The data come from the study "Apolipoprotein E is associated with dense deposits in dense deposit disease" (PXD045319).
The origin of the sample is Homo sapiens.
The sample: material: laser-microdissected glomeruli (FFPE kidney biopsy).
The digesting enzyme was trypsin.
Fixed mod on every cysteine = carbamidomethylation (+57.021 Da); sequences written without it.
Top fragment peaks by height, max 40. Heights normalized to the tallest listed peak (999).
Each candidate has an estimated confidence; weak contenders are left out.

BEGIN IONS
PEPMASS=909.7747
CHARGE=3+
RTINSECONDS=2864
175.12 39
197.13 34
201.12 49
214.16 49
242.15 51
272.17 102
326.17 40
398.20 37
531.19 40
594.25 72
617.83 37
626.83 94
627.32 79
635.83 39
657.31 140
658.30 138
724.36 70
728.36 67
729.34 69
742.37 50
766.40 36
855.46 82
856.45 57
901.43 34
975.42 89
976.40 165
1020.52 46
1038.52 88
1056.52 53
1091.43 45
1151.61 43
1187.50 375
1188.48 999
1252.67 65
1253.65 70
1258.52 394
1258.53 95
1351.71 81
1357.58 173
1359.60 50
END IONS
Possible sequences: {"QITSGPSAIGGSITVVAPDSCAPCQ[+0.9840]PR": "possible, 55%", "QITSGPSAIGGSITVVAPDSCAPCQPR picked at isotope +1": "unlikely, 20%"}
The 1 Da shift has two readings: isotope or deamidation.
Neutral mass: 2726.302 Da
Fragment assignments (top candidate): {"y10": 1188.48, "y8": 976.40, "y5": 658.30, "y2": 272.17, "b12-H2O": 1038.52, "b9": 855.46, "b15-H2O": 1351.71, "b8-H2O": 724.36, "b14-NH3": 1253.65, "y6": 729.34, "b14-H2O": 1252.67, "b2": 242.15, "b8": 742.37, "a2": 214.16, "int. SI": 201.12, "y9": 1091.43, "b13-H2O": 1151.61, "b3-NH3": 326.17, "int. PDSCA": 531.19, "y1": 175.12}